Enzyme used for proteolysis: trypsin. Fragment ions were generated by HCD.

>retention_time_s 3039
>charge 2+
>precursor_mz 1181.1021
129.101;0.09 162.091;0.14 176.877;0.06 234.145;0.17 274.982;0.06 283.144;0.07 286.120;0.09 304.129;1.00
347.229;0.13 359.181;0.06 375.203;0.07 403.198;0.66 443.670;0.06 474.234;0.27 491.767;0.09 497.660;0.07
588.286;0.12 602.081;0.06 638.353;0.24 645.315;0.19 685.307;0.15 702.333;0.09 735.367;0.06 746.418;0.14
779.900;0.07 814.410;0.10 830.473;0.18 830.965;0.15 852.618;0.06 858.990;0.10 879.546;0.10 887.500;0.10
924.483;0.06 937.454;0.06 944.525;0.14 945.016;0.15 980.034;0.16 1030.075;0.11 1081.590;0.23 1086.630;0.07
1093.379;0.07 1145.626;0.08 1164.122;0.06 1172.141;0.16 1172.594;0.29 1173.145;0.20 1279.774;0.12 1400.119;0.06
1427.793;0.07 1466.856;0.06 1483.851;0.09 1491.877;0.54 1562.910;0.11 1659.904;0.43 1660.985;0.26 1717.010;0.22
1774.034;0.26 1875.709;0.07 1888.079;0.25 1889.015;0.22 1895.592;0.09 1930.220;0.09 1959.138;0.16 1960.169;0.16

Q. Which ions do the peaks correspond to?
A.
ion	m/z
y2 +SK	234.145
y3 +I	347.229
y5 +YQ	638.353
y7 +KI	879.546
y9 +SD	1081.590
y13(2+)	746.418
y15 +PA	1659.904
b2 +[+42.0106]-FN	304.129
b3 +V	403.198
b4 +A	474.234
b5 +N	588.286
b7 +GG	702.333
y1-H2O	129.101
b2-H2O	286.120
b7-NH3	685.307
a1	162.091
a3	375.203
p-NH3(2+)	1172.594
internal GGPA	283.144

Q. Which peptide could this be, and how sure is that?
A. [+42.0106]-FNVANGGPAPDVVSDKIYQISK [99%]

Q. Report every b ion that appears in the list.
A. b2, b3, b4, b5 and b7.

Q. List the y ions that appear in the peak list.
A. y2, y3, y5, y7, y9, y13 and y15.